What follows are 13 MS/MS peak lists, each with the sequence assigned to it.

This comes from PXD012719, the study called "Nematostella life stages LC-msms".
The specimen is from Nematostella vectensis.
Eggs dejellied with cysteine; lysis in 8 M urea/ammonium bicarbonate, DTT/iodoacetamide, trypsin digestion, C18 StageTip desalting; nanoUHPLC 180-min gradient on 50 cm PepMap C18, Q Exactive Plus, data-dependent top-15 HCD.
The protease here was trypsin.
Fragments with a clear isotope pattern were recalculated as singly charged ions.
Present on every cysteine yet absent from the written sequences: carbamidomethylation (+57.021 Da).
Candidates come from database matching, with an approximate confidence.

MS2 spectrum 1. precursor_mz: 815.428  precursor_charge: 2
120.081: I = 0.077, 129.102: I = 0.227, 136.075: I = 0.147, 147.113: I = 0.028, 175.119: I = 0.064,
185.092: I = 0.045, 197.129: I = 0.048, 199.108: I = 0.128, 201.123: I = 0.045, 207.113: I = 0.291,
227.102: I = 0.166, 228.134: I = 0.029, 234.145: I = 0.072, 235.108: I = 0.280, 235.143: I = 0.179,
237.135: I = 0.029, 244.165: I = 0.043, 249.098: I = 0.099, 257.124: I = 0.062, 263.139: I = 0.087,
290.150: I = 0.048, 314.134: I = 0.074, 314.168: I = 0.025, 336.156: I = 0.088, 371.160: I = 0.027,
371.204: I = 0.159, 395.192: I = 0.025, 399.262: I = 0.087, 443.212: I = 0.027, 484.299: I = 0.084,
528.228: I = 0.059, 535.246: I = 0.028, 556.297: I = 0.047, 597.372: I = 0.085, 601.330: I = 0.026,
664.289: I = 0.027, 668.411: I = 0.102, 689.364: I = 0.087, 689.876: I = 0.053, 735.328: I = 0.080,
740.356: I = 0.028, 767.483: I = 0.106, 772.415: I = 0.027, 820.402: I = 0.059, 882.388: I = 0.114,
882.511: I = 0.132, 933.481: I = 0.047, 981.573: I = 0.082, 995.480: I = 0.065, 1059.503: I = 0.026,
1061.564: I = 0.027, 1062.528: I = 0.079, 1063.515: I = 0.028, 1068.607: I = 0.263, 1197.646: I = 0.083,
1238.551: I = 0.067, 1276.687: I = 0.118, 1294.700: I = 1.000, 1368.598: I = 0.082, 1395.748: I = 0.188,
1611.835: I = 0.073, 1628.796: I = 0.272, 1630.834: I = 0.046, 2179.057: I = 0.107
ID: SFTPESVDVAIIHSK 99%
Modifications: none; Protein's organism: Nematostella vectensis
Interpreted peaks:
120.081	Imm-F
129.102	y1-H2O
147.113	y1
199.108	TP internal
207.113	a2
227.102	PE internal
234.145	y2
235.108	b2
314.134	PES internal
336.156	b3
371.204	y3
528.228	PESVD internal
597.372	y5
668.411	y6
767.483	y7
882.511	y8
981.573	y9
1068.607	y10
1197.646	y11
1276.687	y12-H2O
1294.700	y12
1395.748	y13

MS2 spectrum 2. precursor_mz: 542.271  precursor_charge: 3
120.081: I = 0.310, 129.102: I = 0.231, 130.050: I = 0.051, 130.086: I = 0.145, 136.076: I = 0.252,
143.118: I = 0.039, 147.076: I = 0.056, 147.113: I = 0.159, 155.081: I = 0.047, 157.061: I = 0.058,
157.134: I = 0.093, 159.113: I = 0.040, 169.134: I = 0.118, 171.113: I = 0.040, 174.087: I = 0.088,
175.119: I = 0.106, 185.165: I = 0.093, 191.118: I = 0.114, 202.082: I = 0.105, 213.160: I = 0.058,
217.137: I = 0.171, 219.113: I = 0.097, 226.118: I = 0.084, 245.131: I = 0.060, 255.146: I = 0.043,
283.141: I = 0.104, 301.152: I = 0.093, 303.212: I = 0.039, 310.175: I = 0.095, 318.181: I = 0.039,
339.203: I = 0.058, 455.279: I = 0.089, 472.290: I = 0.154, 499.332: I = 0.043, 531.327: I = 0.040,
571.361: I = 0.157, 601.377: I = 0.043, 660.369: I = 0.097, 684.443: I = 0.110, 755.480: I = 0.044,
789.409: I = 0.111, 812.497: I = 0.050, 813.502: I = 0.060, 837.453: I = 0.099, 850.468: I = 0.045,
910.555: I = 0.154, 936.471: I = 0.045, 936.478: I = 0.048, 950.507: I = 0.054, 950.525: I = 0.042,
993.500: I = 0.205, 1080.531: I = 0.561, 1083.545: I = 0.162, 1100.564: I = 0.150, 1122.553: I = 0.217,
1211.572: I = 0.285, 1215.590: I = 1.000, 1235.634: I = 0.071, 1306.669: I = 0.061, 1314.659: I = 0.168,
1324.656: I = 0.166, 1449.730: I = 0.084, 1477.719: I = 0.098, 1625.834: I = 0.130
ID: NSVLMSGFEEEVKR 99%
Modifications: none; Protein's organism: Nematostella vectensis
Interpreted peaks:
120.081	Imm-F
174.087	a2
175.119	y1
202.082	b2
283.141	b3-H2O
301.152	b3
303.212	y2
531.327	y4
660.369	y5
789.409	y6
936.478	y7
993.500	y8
1080.531	y9
1211.572	y10
1324.656	y11

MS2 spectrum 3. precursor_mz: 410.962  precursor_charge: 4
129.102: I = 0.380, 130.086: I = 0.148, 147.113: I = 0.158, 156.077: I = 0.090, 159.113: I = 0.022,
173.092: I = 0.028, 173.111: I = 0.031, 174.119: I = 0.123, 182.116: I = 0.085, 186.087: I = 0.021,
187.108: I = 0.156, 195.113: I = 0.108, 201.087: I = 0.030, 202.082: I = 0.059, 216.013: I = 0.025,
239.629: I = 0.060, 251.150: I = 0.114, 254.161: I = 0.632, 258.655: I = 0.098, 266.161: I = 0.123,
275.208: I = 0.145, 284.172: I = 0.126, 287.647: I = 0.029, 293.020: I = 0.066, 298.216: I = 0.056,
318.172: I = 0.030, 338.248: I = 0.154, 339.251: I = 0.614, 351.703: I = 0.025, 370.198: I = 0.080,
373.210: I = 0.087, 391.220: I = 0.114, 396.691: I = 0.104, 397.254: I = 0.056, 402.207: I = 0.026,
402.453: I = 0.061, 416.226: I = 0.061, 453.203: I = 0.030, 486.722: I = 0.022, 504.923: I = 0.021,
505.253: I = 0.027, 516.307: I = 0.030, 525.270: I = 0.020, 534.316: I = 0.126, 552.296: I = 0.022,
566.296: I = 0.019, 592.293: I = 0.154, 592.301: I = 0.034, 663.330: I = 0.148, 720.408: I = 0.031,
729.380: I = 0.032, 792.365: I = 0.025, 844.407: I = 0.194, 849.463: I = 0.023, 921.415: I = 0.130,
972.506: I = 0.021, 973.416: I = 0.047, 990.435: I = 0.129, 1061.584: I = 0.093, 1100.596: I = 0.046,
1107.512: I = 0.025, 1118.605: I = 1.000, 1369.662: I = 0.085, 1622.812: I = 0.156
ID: RPHSNAEESVHLHK 99%
Modifications: none; Protein's organism: Nematostella vectensis
Interpreted peaks:
129.102	y1-H2O
130.086	y1-NH3
147.113	y1
187.108	b3-H2O^2
239.629	b4^2
254.161	b2
266.161	y2-H2O
284.172	y2
287.647	b5-H2O^2
351.703	y6-H2O^2
373.210	b3-H2O
391.220	b3
396.691	b7^2
397.254	y3
416.226	y7-H2O^2
516.307	y4-H2O
525.270	y9^2
534.316	y4
592.293	b5
663.330	b6
720.408	y6
792.365	b7
849.463	y7
921.415	b8
990.435	b9-H2O
1107.512	b10
1369.662	y12-H2O

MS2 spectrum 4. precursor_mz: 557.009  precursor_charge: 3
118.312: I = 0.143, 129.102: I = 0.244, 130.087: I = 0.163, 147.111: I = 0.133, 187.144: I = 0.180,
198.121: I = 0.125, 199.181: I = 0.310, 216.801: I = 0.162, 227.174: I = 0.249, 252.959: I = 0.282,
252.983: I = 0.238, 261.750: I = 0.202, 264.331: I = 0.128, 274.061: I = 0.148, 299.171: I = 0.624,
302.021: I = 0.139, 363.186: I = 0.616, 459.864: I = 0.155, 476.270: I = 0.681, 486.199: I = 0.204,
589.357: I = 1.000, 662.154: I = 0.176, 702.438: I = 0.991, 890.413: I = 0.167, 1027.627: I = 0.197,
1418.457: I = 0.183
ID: IGQLIVETLLLLSEK 90%
Modifications: none; Protein's organism: Nematostella vectensis
Interpreted peaks:
129.102	y1-H2O
130.087	y1-NH3
147.111	y1
199.181	LI-CO internal
227.174	LI internal
299.171	b3
363.186	y3
476.270	y4
589.357	y5
702.438	y6

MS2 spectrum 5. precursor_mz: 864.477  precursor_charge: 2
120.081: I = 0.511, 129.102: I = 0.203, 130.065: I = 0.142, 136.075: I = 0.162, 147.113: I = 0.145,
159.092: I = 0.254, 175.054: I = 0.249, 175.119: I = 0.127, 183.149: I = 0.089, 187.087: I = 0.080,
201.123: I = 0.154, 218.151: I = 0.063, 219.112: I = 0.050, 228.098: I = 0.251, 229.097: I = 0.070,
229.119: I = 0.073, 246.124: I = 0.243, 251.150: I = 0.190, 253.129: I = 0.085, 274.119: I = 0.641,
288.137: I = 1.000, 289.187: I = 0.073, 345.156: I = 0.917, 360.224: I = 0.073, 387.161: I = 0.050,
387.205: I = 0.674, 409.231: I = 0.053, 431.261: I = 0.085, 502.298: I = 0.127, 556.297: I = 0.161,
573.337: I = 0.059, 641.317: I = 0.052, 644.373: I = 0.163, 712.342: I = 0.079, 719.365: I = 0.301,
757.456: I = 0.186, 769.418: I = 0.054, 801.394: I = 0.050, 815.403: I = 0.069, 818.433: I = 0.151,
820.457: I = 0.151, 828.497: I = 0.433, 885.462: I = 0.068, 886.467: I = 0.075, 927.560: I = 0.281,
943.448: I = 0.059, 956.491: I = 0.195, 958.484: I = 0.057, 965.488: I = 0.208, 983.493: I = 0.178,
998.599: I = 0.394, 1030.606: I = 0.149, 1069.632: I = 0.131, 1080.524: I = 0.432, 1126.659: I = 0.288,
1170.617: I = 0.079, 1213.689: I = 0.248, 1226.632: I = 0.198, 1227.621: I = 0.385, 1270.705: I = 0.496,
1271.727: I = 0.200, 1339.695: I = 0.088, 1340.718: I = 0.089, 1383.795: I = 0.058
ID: SWALGSGAAVALAAAAAAAK 99%
Modifications: none; Protein's organism: Nematostella vectensis
Interpreted peaks:
129.102	y1-H2O
147.113	y1
159.092	Imm-W
201.123	y2-NH3
218.151	y2
246.124	a2
274.119	b2
289.187	y3
345.156	b3
360.224	y4
431.261	y5
502.298	y6
573.337	y7
644.373	y8
712.342	b8-H2O
757.456	y9
801.394	b9
828.497	y10
927.560	y11
998.599	y12
1069.632	y13
1126.659	y14
1213.689	y15
1270.705	y16
1383.795	y17

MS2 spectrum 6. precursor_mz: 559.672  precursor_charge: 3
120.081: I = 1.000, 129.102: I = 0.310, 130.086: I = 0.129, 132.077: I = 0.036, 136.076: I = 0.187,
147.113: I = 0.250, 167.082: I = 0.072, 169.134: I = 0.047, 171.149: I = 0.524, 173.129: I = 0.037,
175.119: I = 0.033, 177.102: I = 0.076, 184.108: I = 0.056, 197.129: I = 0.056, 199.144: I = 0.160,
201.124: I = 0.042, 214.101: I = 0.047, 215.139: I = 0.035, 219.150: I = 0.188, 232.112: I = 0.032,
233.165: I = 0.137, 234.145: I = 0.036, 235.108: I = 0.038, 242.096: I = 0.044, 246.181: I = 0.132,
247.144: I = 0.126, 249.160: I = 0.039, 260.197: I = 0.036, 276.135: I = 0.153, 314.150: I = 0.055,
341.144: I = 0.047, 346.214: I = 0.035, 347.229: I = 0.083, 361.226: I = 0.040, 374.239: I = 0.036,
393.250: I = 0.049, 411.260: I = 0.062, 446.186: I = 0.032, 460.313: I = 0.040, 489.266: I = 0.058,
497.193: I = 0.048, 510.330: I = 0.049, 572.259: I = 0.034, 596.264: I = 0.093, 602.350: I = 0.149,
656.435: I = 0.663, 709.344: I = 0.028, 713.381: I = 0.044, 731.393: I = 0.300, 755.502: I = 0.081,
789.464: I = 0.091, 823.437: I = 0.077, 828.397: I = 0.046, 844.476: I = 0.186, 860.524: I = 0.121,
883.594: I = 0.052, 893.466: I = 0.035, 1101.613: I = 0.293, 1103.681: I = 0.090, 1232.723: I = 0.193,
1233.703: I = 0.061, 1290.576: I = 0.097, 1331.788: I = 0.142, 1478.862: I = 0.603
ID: VVFVEGYKVPLTVVK 99%
Modifications: none
Interpreted peaks:
120.081	Imm-F
129.102	y1-H2O
130.086	y1-NH3
136.076	Imm-Y
147.113	y1
169.134	VP-CO internal
171.149	a2
173.129	y3^2
197.129	VP internal
199.144	b2
201.124	TV internal
215.139	y4-NH3^2
219.150	VF-CO internal
246.181	y2
247.144	VF internal
346.214	b3
411.260	VPLT internal
510.330	PLTVV internal
656.435	y6
755.502	y7
789.464	y14^2
883.594	y8
1103.681	y10
1232.723	y11
1331.788	y12
1478.862	y13

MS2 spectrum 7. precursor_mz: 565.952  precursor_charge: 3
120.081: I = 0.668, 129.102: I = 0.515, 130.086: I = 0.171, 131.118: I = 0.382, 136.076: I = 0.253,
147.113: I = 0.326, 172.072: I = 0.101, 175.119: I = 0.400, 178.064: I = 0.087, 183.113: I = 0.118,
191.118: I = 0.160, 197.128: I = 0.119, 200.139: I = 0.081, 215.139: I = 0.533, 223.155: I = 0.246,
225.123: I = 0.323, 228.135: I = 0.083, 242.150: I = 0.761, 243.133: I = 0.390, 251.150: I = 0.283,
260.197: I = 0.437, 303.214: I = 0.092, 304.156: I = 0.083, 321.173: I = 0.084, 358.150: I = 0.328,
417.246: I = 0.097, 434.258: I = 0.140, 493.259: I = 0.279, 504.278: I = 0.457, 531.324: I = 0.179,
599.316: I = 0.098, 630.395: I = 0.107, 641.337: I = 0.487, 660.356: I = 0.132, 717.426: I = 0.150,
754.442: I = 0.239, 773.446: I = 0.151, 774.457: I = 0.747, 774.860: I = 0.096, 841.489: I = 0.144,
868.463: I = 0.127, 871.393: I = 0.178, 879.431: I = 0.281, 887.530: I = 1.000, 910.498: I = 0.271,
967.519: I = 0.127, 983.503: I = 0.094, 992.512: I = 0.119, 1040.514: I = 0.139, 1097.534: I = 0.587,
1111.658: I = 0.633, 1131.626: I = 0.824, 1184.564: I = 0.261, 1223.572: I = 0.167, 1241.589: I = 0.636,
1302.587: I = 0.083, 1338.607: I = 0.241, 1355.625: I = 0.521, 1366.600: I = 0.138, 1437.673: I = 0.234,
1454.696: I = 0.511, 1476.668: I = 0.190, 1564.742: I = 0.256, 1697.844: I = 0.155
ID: IQVNGSGGDNLHSLER 99%
Modifications: none; Protein's organism: Nematostella vectensis
Interpreted peaks:
175.119	y1
225.123	b2-NH3
242.150	b2
321.173	y5^2
417.246	y3
504.278	y4
599.316	b6
641.337	y5
868.463	y7
1040.514	y9
1097.534	y10
1184.564	y11
1223.572	y12-H2O
1241.589	y12
1338.607	y13-NH3
1355.625	y13
1437.673	y14-NH3
1454.696	y14
1564.742	y15-H2O

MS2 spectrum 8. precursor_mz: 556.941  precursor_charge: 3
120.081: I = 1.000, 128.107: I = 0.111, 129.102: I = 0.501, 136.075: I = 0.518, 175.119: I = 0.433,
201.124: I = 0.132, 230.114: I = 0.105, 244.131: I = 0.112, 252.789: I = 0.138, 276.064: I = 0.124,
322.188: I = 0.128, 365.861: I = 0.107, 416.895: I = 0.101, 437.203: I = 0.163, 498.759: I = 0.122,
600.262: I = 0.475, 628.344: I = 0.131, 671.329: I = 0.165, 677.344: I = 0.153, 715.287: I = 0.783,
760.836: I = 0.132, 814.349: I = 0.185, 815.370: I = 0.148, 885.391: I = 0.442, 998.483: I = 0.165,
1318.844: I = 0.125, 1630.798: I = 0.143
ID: DGVTQAVLAVDYMMR 99%
Modifications: none; Protein's organism: Nematostella vectensis
Interpreted peaks:
136.075	Imm-Y
175.119	y1
201.124	VT internal
230.114	TQ internal
244.131	a3
437.203	y3
600.262	y4
671.329	b7
715.287	y5
814.349	y6
885.391	y7
998.483	y8

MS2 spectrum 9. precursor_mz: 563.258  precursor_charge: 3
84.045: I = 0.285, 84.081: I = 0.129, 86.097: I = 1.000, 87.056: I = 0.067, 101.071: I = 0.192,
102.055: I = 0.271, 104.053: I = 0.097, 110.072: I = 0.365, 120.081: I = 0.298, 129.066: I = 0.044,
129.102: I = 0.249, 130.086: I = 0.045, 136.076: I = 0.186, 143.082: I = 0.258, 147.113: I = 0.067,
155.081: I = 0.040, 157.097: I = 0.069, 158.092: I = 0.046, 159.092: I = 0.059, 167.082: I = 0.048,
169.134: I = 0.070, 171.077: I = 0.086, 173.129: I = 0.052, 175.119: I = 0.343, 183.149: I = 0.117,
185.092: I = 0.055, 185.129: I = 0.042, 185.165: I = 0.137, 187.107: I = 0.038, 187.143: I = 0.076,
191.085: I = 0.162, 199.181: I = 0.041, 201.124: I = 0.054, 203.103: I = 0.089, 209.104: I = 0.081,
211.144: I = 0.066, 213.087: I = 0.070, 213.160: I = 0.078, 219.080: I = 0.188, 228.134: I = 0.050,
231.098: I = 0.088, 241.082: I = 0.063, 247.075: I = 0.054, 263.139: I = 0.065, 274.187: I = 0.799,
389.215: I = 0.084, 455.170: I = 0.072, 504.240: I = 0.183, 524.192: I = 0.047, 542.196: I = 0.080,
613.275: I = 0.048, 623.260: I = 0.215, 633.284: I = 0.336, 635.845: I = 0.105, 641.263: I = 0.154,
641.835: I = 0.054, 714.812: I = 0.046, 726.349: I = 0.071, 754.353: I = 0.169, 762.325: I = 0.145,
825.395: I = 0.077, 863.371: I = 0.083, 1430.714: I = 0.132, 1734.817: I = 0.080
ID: DMAHSVLATEEDDVR 99%
Modifications: none; Protein's organism: Nematostella vectensis
Interpreted peaks:
84.045	Imm-E-H2O
86.097	Imm-L/I
102.055	Imm-E
104.053	Imm-M
110.072	Imm-H
158.092	y1-NH3
175.119	y1
185.129	LA internal
185.165	VL-CO internal
187.107	SV internal
203.103	TE-CO internal
209.104	AH internal
213.087	TE-H2O internal
213.160	VL internal
219.080	a2
231.098	TE internal
247.075	b2
274.187	y2
389.215	y3
455.170	b4
504.240	y4
524.192	b5-H2O
542.196	b5
613.275	a6
623.260	b6-H2O
633.284	y5
641.263	b6
754.353	b7
762.325	y6
825.395	b8
863.371	y7

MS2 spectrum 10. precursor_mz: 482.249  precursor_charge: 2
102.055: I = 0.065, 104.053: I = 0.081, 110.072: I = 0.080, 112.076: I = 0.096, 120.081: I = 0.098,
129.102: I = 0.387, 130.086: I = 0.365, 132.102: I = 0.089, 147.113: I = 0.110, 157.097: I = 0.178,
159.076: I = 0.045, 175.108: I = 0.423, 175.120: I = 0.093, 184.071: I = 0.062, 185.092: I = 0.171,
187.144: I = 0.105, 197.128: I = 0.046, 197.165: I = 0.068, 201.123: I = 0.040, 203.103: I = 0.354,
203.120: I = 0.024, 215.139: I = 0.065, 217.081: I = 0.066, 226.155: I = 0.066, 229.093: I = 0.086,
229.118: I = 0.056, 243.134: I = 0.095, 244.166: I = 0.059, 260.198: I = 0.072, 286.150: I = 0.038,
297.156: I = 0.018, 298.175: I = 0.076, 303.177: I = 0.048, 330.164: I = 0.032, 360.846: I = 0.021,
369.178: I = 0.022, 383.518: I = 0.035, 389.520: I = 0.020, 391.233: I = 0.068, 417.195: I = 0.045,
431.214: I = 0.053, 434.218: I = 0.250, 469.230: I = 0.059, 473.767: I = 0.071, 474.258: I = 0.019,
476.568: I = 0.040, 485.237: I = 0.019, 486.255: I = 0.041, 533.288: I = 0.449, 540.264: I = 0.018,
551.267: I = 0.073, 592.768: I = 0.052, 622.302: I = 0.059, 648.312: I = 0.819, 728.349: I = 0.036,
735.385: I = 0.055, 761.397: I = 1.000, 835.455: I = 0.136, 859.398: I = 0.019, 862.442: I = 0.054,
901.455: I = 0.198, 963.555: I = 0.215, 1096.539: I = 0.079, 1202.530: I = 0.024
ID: TTLDVMQR 99%
Modifications: none
Interpreted peaks:
104.053	Imm-M
175.108	a2
175.120	y1
185.092	b2-H2O
187.144	TL-CO internal
197.128	TL-H2O internal
201.123	LD-CO internal
203.103	b2
215.139	TL internal
229.118	LD internal
286.150	y2-NH3
298.175	b3-H2O
303.177	y2
330.164	TLD internal
417.195	y3-NH3
431.214	b4
434.218	y3
533.288	y4
648.312	y5
761.397	y6
862.442	y7

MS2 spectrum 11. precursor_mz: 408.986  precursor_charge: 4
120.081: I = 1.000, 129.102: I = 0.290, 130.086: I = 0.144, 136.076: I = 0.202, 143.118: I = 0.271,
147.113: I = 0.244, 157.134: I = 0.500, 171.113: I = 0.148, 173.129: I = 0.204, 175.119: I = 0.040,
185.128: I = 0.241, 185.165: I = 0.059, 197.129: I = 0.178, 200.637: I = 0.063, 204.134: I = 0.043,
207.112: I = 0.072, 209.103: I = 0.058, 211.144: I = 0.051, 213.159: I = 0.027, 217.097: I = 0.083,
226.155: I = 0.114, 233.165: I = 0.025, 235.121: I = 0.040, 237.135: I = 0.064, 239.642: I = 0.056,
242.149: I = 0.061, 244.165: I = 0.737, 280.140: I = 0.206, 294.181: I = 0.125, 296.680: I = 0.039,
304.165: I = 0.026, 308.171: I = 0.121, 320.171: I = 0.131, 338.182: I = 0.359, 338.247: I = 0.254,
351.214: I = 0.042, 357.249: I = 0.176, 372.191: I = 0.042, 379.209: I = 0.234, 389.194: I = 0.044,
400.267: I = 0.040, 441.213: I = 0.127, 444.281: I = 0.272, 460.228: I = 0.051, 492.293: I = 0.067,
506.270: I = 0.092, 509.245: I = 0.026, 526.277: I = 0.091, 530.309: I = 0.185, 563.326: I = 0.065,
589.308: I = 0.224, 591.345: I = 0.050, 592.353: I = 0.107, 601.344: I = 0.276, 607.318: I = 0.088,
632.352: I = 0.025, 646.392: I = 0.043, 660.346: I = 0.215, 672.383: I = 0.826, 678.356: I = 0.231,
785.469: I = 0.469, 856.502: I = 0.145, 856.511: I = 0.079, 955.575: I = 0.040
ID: SLHPATAVALAAHVFK 99%
Modifications: none; Protein's organism: Nematostella vectensis
Interpreted peaks:
120.081	Imm-F
129.102	y1-H2O
130.086	y1-NH3
143.118	AV-CO internal
147.113	y1
157.134	AL-CO internal
171.113	AV internal
173.129	a2
185.128	AL internal
197.129	y3^2
209.103	AH internal
235.121	HP internal
237.135	HV internal
242.149	AVA internal
280.140	AAH internal
294.181	y2
304.165	b6^2
308.171	AHV internal
320.171	b3-H2O
338.182	b3
379.209	AAHV internal
506.270	b5
530.309	y4
589.308	b6-H2O
601.344	y5
607.318	b6
660.346	b7-H2O
672.383	y6
678.356	b7
785.469	y7
856.502	y8
955.575	y9

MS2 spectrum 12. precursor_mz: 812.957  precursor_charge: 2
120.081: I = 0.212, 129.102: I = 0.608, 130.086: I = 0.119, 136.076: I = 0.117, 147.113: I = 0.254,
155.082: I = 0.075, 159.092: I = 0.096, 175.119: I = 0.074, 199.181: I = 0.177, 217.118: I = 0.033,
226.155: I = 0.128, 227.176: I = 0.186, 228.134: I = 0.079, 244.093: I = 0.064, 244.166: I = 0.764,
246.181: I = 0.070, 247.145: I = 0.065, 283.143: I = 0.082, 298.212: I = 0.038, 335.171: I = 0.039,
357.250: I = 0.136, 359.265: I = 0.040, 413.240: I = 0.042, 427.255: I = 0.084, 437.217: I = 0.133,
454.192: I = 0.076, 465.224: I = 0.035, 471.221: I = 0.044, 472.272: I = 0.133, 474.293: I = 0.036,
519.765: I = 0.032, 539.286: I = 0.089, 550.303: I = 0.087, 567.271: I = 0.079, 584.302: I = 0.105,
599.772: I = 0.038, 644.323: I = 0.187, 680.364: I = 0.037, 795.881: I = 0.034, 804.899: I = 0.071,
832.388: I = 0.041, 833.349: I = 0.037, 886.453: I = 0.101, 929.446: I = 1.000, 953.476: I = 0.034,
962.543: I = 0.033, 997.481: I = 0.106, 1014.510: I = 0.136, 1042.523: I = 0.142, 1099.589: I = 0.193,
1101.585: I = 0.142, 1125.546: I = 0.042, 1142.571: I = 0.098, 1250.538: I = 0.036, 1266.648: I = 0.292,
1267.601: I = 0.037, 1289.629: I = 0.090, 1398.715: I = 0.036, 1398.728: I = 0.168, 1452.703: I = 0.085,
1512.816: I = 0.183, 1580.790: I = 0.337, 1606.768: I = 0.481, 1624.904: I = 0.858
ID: ILAEVHNNFIDLVK 99%
Modifications: none
Interpreted peaks:
120.081	Imm-F
129.102	y1-H2O
130.086	y1-NH3
147.113	y1
199.181	a2
227.176	b2
246.181	y2
298.212	b3
359.265	y3
413.240	LAEV internal
427.255	b4
437.217	AEVH internal
465.224	VHNN internal
474.293	y4
550.303	y9^2
1099.589	y9
1266.648	b11
1398.728	y12
1624.904	parent

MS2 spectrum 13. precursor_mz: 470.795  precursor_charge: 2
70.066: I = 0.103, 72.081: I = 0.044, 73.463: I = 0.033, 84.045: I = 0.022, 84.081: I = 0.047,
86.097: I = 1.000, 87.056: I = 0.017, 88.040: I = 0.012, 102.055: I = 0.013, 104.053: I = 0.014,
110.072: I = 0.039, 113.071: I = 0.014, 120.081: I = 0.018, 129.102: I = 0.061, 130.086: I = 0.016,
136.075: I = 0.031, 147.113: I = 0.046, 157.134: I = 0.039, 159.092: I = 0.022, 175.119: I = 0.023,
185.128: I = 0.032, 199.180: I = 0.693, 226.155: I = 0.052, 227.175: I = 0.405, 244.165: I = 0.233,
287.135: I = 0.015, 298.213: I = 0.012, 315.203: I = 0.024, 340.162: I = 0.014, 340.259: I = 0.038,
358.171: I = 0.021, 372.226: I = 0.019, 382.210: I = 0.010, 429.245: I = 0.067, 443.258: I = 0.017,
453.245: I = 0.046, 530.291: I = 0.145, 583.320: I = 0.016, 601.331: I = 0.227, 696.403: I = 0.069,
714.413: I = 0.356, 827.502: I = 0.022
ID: LLLATGGAPK 99%
Modifications: none; Protein's organism: Nematostella vectensis
Interpreted peaks:
70.066	Imm-P
84.081	Imm-K-NH3
86.097	Imm-L/I
129.102	y1-H2O
130.086	y1-NH3
147.113	y1
157.134	LA-CO internal
185.128	LA internal
199.180	a2
226.155	y2-H2O
227.175	b2
244.165	y2
287.135	ATGG internal
298.213	LLA internal
315.203	y3
340.259	b3
372.226	y4
429.245	y5
530.291	y6
583.320	y7-H2O
601.331	y7
696.403	y8-H2O
714.413	y8
827.502	y9